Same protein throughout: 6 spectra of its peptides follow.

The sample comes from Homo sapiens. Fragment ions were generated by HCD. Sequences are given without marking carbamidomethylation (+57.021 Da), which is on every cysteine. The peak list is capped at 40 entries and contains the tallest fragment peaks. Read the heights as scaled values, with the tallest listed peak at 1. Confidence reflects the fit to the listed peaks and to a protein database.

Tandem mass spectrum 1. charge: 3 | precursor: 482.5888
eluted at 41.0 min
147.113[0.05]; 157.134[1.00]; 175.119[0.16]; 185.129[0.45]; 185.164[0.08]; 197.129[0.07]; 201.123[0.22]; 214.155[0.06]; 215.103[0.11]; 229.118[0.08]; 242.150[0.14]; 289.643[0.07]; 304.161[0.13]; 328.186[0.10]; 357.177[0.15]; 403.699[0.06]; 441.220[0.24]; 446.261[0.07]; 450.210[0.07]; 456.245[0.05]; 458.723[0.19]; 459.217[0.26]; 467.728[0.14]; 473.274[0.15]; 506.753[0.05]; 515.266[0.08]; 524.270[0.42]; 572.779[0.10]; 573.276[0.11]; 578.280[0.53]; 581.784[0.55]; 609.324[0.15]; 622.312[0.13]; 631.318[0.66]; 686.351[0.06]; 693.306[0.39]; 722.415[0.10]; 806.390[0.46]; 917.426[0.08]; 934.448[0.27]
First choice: ALVDIQLDHHER (prob. 99%)
Ion assignments: {"a2": 157.134, "y1": 175.119, "b2": 185.129, "int DI-28": 201.123, "int IQ-28": 214.155, "int VD": 215.103, "int DI": 229.118, "int IQ": 242.150, "y4^2": 289.643, "y2": 304.161, "int LVD": 328.186, "int DIQ": 357.177, "y6^2": 403.699, "y3": 441.220, "int VDIQ": 456.245, "y7-18^2": 458.723, "y7-17^2": 459.217, "y7^2": 467.728, "y8-18^2": 515.266, "y8^2": 524.270, "y9-18^2": 572.779, "y9-17^2": 573.276, "y4": 578.280, "y9^2": 581.784, "y10-18^2": 622.312, "y10^2": 631.318, "y5": 693.306, "y6": 806.390, "y7-17": 917.426, "y7": 934.448}

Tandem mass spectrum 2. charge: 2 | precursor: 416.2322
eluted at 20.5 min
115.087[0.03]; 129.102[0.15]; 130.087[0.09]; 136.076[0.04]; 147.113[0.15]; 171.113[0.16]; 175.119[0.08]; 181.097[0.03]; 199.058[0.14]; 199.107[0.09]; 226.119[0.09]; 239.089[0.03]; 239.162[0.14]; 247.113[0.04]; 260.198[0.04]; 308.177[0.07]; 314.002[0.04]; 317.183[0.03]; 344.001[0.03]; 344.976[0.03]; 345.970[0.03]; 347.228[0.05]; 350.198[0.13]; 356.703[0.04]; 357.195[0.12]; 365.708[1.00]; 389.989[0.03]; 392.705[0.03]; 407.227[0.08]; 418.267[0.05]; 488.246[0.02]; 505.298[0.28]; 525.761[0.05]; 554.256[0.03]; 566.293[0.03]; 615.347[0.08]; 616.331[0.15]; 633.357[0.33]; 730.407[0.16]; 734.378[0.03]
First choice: TPQSASIK (prob. 99%)
Ion assignments: {"y1-18": 129.102, "y1-17": 130.087, "y1": 147.113, "a2": 171.113, "b2-18": 181.097, "b2": 199.107, "int PQ": 226.119, "y2": 260.198, "y6-18^2": 308.177, "y6^2": 317.183, "y3": 347.228, "y7-18^2": 356.703, "y7-17^2": 357.195, "y7^2": 365.708, "precursor-18^2": 407.227, "y4": 418.267, "y5": 505.298, "b6-18": 554.256, "y6-18": 615.347, "y6-17": 616.331, "y6": 633.357, "y7": 730.407}

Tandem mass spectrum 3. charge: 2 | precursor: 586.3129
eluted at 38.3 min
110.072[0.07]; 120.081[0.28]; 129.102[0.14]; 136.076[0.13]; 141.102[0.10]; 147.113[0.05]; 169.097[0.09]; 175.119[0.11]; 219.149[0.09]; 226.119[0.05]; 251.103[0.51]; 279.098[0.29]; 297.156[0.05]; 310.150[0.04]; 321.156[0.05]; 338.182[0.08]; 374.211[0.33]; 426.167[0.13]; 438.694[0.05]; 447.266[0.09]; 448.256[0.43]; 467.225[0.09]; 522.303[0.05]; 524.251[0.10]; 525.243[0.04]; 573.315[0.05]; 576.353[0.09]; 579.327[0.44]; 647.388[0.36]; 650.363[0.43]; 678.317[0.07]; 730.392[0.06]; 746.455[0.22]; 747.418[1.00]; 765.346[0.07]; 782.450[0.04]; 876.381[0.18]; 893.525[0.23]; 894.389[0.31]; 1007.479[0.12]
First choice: DYFVAKPGFK (prob. 99%)
Ion assignments: {"imm. F": 120.081, "y1-18": 129.102, "imm. Y": 136.076, "y1": 147.113, "a2": 251.103, "b2": 279.098, "b3": 426.167, "y8^2": 447.266, "y4": 448.256, "y5": 576.353, "y6": 647.388, "y7": 746.455, "y8": 893.525}
Probably mixed in: LSHEGPGSELPAGALYR [z=3] - y1 175.119, b3 338.182, b4 467.225, y4 522.303, b5 524.251, y5 579.327, y6 650.363, b7 678.317, y7 747.418, b10 1007.479

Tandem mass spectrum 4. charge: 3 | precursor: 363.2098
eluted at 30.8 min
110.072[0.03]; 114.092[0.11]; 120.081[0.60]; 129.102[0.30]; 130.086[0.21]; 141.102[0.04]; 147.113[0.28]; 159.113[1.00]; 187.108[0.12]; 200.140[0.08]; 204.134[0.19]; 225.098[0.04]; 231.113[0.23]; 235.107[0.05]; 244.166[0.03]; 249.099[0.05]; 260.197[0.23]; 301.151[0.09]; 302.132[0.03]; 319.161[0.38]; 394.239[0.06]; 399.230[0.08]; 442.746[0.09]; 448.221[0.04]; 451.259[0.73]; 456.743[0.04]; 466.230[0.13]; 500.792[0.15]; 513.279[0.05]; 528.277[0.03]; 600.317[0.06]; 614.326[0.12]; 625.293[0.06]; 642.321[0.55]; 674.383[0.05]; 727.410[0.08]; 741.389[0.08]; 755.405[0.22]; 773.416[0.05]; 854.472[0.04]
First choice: SVNIREELK (prob. 99%)
Ion assignments: {"y1-18": 129.102, "y1-17": 130.086, "y1": 147.113, "a2": 159.113, "b2": 187.108, "y2": 260.197, "b3": 301.151, "y6^2": 394.239, "y7-17^2": 442.746, "y7^2": 451.259, "y8^2": 500.792, "int NIRE": 513.279, "int IREE": 528.277, "y5": 674.383}

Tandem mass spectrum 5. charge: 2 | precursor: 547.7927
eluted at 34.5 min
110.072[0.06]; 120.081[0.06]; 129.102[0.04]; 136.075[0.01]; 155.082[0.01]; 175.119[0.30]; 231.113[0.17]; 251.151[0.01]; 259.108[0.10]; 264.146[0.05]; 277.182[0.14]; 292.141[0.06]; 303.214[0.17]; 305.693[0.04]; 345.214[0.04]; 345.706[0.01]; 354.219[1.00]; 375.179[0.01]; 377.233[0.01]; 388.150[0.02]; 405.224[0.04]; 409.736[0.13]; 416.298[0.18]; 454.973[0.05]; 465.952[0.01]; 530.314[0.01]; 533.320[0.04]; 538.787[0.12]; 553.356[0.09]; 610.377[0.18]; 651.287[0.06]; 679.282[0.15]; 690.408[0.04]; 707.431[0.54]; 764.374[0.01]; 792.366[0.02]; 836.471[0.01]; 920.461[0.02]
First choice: [Gln->pyro-Glu]-QFEPGHIKR (prob. 99%)
Ion assignments: {"imm. H": 110.072, "imm. F": 120.081, "int PG": 155.082, "y1": 175.119, "a2": 231.113, "int HI": 251.151, "b2": 259.108, "y4^2": 277.182, "int PGH": 292.141, "y2": 303.214, "y5^2": 305.693, "y6-17^2": 345.706, "y6^2": 354.219, "b3": 388.150, "int PGHI": 405.224, "y7-18^2": 409.736, "y3": 416.298, "int PGHIK": 533.320, "precursor-18^2": 538.787, "y4": 553.356, "y5": 610.377, "a6": 651.287, "b6": 679.282, "y6-17": 690.408, "y6": 707.431, "a7": 764.374, "b7": 792.366, "y7": 836.471, "b8": 920.461}

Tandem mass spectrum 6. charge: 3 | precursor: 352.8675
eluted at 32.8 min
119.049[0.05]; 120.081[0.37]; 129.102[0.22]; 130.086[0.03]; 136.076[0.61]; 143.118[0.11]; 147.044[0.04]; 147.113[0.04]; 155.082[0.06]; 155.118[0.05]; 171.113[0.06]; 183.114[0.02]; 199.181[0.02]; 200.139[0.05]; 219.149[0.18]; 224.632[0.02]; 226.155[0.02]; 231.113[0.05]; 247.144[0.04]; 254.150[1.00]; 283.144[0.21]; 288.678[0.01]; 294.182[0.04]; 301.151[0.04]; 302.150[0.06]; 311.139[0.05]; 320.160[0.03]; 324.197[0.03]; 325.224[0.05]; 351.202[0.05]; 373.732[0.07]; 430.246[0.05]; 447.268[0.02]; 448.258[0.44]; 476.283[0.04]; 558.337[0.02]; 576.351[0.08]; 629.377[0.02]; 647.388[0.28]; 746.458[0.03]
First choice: YFVAKPGFK (prob. 99%)
Ion assignments: {"imm. F": 120.081, "y1-18": 129.102, "y1-17": 130.086, "imm. Y": 136.076, "int VA-28": 143.118, "y1": 147.113, "int PG": 155.082, "int VA": 171.113, "int AK": 200.139, "int FV-28": 219.149, "y4^2": 224.632, "int KP": 226.155, "int FV": 247.144, "a2": 283.144, "y5^2": 288.678, "y2": 294.182, "int PGF": 302.150, "b2": 311.139, "y6^2": 324.197, "y3": 351.202, "y7^2": 373.732, "y4-18": 430.246, "y8^2": 447.268, "y4": 448.258, "y5": 576.351, "y6": 647.388, "y7": 746.458}

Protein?
Platelet-derived growth factor D (PDGFD, Q9GZP0).

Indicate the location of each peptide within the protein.
TPQSASIK (24-31), DYFVAKPGFK (155-164), YFVAKPGFK (156-164), SVNIREELK (278-286), QFEPGHIKR (332-340), ALVDIQLDHHER (348-359).

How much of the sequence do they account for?
They account for 48 of the protein's 370 residues (13%).